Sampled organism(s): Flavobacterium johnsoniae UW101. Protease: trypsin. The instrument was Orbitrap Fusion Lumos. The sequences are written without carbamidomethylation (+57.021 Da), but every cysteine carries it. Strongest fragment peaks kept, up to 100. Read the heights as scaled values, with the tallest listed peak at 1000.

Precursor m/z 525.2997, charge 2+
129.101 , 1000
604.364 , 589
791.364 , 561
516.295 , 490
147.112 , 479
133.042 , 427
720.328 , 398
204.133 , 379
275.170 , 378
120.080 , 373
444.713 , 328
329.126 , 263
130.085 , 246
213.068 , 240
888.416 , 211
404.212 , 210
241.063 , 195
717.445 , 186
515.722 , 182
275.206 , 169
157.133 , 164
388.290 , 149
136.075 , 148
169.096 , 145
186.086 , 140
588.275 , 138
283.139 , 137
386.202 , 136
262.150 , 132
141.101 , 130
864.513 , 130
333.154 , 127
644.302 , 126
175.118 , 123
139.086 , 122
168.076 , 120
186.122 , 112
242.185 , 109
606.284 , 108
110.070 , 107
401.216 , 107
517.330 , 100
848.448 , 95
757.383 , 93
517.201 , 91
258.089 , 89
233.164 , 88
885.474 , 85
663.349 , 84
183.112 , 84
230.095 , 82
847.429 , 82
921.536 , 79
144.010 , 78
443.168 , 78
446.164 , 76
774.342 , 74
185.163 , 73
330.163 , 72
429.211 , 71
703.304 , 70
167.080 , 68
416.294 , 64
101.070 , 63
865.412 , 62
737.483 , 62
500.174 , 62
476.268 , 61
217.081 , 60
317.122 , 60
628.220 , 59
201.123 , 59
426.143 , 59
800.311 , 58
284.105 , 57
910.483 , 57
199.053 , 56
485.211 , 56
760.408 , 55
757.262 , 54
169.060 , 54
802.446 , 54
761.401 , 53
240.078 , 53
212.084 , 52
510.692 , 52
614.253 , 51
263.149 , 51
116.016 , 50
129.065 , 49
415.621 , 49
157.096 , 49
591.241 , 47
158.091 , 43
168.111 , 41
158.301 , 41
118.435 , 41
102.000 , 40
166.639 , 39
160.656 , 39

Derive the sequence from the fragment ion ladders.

The precursor sits at m/z 525.2997 with charge 2+, so the neutral mass is 1048.585 Da.

y-ion series, C-terminus onward, starting at 19.018 (water plus a proton):
y1 147.112: +128.094 = K
y2 275.206: +128.094 = K
y3 388.290: +113.084 = L/I
y4 517.330: +129.040 = E
y5 604.364: +87.034 = S
y6 717.445: +113.081 = L/I
y7 864.513: +147.068 = F
y8 921.536: +57.023 = G
End of the y ladder to MH+: 128.06 = Q

b series read N-terminus first; origin at a proton (1.007):
b2 186.086: +185.079 = a mass that would fit A + N, or G + Q
b3 333.154: +147.068 = F

The spectrum is assigned to QGFISELKK, calculated mass 1048.592 Da. The mass differences alone cannot distinguish L from I.

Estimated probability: 99%
Labelled peaks: 101.070 a1; 120.080 F immonium; 129.101 y1-H2O; 130.085 y1-NH3; 147.112 y1; 158.091 a2; 168.076 b2-H2O; 169.060 b2-NH3; 186.086 b2; 275.206 y2; 330.163 internal ISE; 333.154 b3; 388.290 y3; 429.211 b4-NH3; 516.295 precursor-H2O++; 517.330 y4; 604.364 y5; 644.302 b6-H2O; 717.445 y6; 757.383 b7-H2O; 864.513 y7; 885.474 b8-H2O; 921.536 y8